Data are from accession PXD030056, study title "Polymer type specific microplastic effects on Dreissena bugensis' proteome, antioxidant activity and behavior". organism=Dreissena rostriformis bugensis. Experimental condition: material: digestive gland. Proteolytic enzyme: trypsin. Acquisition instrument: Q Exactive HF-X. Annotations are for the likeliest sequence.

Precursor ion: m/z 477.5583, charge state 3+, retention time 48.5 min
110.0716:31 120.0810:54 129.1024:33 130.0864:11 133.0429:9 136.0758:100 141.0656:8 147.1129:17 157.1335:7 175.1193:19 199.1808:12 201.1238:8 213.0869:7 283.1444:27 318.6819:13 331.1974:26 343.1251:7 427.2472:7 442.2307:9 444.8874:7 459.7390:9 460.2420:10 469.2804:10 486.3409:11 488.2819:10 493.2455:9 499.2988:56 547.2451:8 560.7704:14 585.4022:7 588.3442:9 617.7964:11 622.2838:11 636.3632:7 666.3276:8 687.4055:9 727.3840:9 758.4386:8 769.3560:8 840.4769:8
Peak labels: none made
Possible peptides: no reliable match